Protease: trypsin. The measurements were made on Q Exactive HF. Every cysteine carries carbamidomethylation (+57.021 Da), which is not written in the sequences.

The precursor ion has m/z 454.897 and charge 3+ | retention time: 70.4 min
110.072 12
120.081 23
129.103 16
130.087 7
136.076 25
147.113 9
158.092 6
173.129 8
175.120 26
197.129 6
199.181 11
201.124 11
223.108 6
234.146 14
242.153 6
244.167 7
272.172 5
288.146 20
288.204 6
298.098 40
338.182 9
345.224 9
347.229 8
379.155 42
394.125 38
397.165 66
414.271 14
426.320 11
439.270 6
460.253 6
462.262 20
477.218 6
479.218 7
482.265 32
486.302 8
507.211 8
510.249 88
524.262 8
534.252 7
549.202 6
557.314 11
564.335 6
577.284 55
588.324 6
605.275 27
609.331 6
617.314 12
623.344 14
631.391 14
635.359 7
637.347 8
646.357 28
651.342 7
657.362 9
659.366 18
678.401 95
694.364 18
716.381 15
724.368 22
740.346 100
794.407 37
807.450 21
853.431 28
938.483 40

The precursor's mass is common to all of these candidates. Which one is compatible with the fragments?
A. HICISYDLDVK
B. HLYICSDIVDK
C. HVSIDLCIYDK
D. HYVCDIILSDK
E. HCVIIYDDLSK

E, sequence HCVIIYDDLSK.

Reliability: 0.99
Assignments:
* 110.072 = imm H
* 129.103 = y1-H2O
* 130.087 = y1-NH3
* 136.076 = imm Y
* 147.113 = y1
* 173.129 = int(LS-CO)
* 201.124 = int(LS)
* 234.146 = y2
* 298.098 = b2
* 347.229 = y3
* 379.155 = b3-H2O
* 394.125 = int(YDD)
* 397.165 = b3
* 462.262 = y4
* 507.211 = int(IYDD)
* 510.249 = b4
* 577.284 = y5
* 740.346 = y6
* 853.431 = y7